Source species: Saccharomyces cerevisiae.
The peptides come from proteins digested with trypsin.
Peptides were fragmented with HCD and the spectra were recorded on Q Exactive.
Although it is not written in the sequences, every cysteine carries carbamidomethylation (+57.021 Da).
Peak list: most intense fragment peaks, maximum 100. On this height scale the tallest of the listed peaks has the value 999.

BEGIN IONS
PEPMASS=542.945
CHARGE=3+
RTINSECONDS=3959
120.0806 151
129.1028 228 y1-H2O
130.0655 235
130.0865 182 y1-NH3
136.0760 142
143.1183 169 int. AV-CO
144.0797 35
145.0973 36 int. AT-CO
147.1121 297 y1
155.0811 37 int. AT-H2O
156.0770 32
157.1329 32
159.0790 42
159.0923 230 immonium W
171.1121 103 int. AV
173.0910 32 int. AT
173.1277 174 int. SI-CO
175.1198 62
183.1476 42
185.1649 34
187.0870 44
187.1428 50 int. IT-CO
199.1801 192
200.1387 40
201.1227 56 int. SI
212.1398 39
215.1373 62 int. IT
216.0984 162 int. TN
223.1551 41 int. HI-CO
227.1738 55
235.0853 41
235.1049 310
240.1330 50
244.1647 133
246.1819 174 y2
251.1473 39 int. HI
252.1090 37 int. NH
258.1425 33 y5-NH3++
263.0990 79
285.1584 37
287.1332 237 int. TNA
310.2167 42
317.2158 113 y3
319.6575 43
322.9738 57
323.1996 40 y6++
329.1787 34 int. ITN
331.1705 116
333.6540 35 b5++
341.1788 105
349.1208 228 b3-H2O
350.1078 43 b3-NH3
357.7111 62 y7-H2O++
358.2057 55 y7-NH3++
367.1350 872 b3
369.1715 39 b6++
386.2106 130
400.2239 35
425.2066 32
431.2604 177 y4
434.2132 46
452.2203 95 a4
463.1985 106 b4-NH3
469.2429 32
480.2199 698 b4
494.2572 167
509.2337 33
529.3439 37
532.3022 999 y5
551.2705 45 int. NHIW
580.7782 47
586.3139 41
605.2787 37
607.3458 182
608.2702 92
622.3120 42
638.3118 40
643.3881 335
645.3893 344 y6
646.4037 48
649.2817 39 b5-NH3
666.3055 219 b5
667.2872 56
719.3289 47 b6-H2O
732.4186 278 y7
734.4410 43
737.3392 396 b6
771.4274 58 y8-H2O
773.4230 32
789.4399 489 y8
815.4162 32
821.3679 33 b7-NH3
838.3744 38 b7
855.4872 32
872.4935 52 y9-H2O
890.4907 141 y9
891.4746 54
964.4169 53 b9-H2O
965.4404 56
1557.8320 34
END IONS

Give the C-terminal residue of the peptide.
Lysine, i.e. K.

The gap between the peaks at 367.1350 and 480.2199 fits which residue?
The match is leucine or isoleucine (L/I): gap 113.0849, residue mass 113.0841.

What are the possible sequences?
DNHIWATGSITNAVK, 99%

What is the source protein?
Nicotinate-nucleotide pyrophosphorylase [carboxylating] (BNA6, P43619), residues 177 to 191.

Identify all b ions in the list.
b3, b4, b5, b6 and b7.